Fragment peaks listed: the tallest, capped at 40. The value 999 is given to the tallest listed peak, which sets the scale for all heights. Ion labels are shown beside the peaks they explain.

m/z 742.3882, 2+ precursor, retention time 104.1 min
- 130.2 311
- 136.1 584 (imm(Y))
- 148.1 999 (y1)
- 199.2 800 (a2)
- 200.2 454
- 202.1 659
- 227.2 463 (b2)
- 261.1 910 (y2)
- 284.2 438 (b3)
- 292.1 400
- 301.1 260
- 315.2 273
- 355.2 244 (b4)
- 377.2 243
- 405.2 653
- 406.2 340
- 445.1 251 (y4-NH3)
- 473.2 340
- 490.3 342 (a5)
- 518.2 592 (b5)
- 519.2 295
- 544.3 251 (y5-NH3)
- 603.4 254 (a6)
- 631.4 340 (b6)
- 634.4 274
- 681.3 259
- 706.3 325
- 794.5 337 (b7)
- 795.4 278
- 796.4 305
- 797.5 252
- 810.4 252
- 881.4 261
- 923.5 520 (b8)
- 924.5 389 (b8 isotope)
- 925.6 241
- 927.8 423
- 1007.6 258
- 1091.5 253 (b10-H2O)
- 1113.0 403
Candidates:
1) LLGAYLYEVSNLE [99%]
Formula: C69H106N14O22
Monoisotopic mass: 1482.7606 Da
Precursor mass error: +0.8 ppm
Bond coverage: 9 of 12
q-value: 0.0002
Order not shown by the fragments: V9-N11

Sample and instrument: In terms of species, the sample is from Xenopus laevis. Sample conditions: material: egg extract; extract: biotinylated H3.3 N-terminal tail peptide pull-down, streptavidin beads. The proteins had been digested by trypsin. Note that the data were acquired on Orbitrap Fusion with HCD fragmentation. Fragment masses are of low resolution, good to about 0.5 m/z.